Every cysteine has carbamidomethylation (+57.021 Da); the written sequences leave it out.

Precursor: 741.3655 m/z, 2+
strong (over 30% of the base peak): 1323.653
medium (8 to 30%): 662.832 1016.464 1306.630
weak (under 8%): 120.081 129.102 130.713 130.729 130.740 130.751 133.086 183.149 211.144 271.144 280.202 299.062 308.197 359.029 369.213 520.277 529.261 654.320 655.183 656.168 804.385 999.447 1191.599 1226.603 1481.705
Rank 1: SAPPIPDSRLGEEN
Est. probability: 0.90
PTMs: none | Chemical formula: C62H100N18O24 | Matched intensity: 73% | Source protein: Calcium homeostasis endoplasmic reticulum protein (CHERP, Q8IWX8) | Protein positions: 830-843 | Organism: Homo sapiens
Assignments: 804.385 (y7); 1016.464 (y9); 1226.603 (y11); 1323.653 (y12); 999.447 (y9-17); 1306.630 (y12-17); 183.149 (int. PI-28); 211.144 (int. PI); 308.197 (int. PPI); 520.277 (int. PPIPD)

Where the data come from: The sample comes from Homo sapiens. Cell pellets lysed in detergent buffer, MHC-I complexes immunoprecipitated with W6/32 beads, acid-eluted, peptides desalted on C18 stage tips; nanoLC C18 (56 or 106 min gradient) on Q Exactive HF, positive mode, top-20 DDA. No protease was added before measurement. The mass spectrometer used for acquisition was Q Exactive HF.